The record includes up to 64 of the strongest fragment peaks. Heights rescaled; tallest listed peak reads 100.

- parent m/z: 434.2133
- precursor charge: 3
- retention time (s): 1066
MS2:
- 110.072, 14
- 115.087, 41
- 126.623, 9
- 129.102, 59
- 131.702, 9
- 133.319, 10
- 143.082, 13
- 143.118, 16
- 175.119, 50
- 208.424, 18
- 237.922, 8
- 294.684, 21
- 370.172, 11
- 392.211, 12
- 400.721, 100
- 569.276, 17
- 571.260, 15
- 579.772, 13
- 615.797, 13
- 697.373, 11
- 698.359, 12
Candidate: AANEDPDEKRR [strong, 90%]
Modifications: none | Molecular formula: C51H85N19O21 | Monoisotopic mass: 1299.6167 Da | Share of listed intensity explained: 56% | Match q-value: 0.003 | Protein: Cyclic AMP-dependent transcription factor ATF-2 (ATF2, P15336) | Location: 346-356 | Measured neutral mass: 1299.618 Da
Ions assigned:
115.087	a2+
143.082	b2+
175.119	y1+
294.684	y4++
392.211	y6-NH3++
400.721	y6++
571.260	y9-NH3++
579.772	y9++

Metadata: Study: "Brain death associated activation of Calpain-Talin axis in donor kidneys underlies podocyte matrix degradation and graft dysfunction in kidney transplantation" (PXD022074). This sample is of Homo sapiens origin. Recorded for this sample: run type: fraction series; material: kidney cortex biopsy, pooled; fraction: gel slice 11. Proteins were cut into peptides with trypsin. Source instrument: Q Exactive HF.